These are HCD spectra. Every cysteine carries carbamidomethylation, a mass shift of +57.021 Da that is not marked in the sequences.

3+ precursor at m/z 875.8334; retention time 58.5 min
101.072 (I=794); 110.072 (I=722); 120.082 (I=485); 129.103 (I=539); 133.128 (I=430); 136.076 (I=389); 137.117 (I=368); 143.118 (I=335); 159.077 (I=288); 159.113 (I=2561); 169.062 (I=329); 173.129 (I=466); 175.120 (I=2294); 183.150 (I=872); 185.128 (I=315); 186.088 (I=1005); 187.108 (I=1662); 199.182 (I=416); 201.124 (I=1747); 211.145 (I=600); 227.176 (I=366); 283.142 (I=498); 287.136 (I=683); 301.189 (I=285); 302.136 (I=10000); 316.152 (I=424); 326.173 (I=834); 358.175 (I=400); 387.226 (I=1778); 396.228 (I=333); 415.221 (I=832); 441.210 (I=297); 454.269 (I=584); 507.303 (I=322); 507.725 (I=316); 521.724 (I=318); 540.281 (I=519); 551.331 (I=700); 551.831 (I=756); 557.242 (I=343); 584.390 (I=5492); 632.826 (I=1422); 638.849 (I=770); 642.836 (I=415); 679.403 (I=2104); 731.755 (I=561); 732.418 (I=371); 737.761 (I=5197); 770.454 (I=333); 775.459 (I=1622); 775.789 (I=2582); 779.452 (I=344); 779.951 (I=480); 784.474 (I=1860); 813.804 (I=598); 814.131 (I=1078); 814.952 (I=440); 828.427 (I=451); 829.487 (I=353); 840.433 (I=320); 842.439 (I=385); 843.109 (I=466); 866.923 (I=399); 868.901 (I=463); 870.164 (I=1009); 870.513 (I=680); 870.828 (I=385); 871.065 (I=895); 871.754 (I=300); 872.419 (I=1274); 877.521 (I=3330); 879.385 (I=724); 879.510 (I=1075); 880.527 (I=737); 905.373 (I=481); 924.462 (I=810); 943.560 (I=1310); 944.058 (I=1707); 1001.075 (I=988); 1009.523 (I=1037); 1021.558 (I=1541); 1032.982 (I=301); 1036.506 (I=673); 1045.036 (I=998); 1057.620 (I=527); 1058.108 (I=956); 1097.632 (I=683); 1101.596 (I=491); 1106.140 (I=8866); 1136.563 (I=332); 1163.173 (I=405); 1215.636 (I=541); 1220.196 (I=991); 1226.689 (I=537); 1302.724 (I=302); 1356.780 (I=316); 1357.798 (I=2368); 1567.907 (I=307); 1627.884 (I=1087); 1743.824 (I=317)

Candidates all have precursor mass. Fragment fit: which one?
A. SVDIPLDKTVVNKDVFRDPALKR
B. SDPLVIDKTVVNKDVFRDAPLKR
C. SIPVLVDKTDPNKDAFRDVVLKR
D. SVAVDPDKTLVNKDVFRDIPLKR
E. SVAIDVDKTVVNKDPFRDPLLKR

It's A: SVDIPLDKTVVNKDVFRDPALKR. Match counts for b and y ions: 14 for A, 9 for B, 3 for C, 3 for D and 3 for E.

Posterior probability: 99%
Explained peaks: immonium F 120.08 | a2+ 159.11 | internal TV-CO 173.13 | y1+ 175.12 | internal IP-CO 183.15 | internal AL 185.13 | b2+ 187.11 | internal TV 201.12 | internal IP 211.15 | b3+ 302.14 | internal DIP 326.17 | internal NKD 358.18 | a4+ 387.23 | b4+ 415.22 | internal PLDK 454.27 | y9++ 551.33 | y9++ iso1 551.83 | y5+ 584.39 | y13-H2O++ 770.45 | y20+++ 775.46 | y20+++ iso1 775.79 | y13++ 779.45 | y13++ iso1 779.95 | y21+++ 813.80 | y21+++ iso1 814.13 | parent-NH3+++ 870.16 | y15-H2O++ 870.51 | y15++ 879.51 | y16++ 943.56 | y16++ iso1 944.06 | y17++ 1001.08 | b18++ 1021.56 | y18++ 1057.62 | y19-NH3++ 1097.63 | y19++ 1106.14 | y21++ 1220.20